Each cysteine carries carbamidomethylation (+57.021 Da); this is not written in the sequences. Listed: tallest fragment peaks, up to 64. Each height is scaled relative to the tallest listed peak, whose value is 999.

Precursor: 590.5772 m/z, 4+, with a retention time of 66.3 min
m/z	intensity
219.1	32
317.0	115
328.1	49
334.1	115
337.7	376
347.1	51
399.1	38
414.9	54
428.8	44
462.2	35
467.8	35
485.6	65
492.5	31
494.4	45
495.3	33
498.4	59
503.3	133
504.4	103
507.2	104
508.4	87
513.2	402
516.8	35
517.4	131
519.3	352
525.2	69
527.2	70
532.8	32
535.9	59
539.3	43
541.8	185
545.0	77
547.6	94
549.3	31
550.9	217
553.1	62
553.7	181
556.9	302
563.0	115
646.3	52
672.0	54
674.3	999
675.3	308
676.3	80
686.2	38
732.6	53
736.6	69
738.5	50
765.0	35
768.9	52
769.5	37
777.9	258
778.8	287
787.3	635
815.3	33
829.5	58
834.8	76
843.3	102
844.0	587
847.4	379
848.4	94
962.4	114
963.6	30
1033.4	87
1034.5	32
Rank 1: RVKVYPILKN[Deamidated]GTTTIPDDAKE
Conf.: 0.90
Mods: deamidation on N10 | Elemental formula: C105H175N27O34 | Error: +0.1 ppm | Explained intensity: 35% | Backbone bonds with an ion: 5 of 20 | Source protein: Isocitrate dehydrogenase [NAD] subunit 2, mitochondrial (idh2, Q9USP8) | Residues: 80-100 | Protein's organism: Schizosaccharomyces pombe | Precursor neutral mass: 2358.280 Da
Marked peaks:
219.1	32	unassigned
317.0	115	unassigned
328.1	49	unassigned
334.1	115	unassigned
337.7	376	y6 2+
347.1	51	y3
399.1	38	unassigned
414.9	54	unassigned
428.8	44	unassigned
462.2	35	y4
467.8	35	unassigned
485.6	65	unassigned
492.5	31	unassigned
494.4	45	unassigned
495.3	33	unassigned
498.4	59	unassigned
503.3	133	unassigned
504.4	103	unassigned
507.2	104	unassigned
508.4	87	unassigned
513.2	402	unassigned
516.8	35	unassigned
517.4	131	unassigned
519.3	352	unassigned
525.2	69	unassigned
527.2	70	unassigned
532.8	32	unassigned
535.9	59	unassigned
539.3	43	unassigned
541.8	185	unassigned
545.0	77	unassigned
547.6	94	unassigned
549.3	31	unassigned
550.9	217	unassigned
553.1	62	unassigned
553.7	181	unassigned
556.9	302	unassigned
563.0	115	b15 3+
646.3	52	b5
672.0	54	unassigned
674.3	999	y6
675.3	308	y6 iso1
676.3	80	unassigned
686.2	38	unassigned
732.6	53	unassigned
736.6	69	b13 2+
738.5	50	unassigned
765.0	35	unassigned
768.9	52	unassigned
769.5	37	unassigned
777.9	258	b14-H2O 2+
778.8	287	unassigned
787.3	635	y7 or b14 2+
815.3	33	unassigned
829.5	58	unassigned
834.8	76	unassigned
843.3	102	b15 2+
844.0	587	unassigned
847.4	379	unassigned
848.4	94	unassigned
962.4	114	unassigned
963.6	30	unassigned
1033.4	87	unassigned
1034.5	32	unassigned

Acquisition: Species of origin: Schizosaccharomyces pombe OY26. Experimental condition: strain: oy26; material: whole cell lysate; extract: in-gel digest with GluC. The peptides result from digestion with Glu-C. The instrument in this experiment was LTQ Orbitrap Elite; ions were fragmented by CID. Fragment masses are of low resolution, good to about 0.5 m/z.